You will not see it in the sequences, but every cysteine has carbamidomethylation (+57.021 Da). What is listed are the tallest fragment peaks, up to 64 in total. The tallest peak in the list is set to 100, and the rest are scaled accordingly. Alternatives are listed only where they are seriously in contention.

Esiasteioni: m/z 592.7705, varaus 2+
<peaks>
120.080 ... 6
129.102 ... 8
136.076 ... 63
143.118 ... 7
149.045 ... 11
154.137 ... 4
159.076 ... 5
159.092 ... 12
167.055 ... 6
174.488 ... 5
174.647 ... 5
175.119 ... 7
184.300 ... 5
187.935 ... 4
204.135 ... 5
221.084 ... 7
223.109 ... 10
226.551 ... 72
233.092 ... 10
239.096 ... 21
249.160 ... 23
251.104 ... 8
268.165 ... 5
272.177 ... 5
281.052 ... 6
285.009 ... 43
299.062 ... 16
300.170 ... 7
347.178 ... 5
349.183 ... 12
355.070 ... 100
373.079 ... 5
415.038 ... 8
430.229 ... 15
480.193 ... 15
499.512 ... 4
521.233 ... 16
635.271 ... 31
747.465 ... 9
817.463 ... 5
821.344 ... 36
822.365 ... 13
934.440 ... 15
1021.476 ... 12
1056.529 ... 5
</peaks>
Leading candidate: YSLWNGDSSR, secure
PTMs: none
Formula: C51H73N15O18
Share of listed intensity explained: 33%
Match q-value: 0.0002
Assignments: 136.08 -> Y immonium, 159.09 -> W immonium, 175.12 -> y1, 223.11 -> a2, 233.09 -> b2-H2O, 251.10 -> b2, 349.18 -> y3, 521.23 -> y5, 635.27 -> y6, 821.34 -> y7, 934.44 -> y8, 1021.48 -> y9

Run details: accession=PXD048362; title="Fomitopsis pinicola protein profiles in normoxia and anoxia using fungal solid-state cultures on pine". The sample comes from Fomitopsis pinicola. Proteins were subjected to digestion with trypsin. MS used: Orbitrap Exploris 480.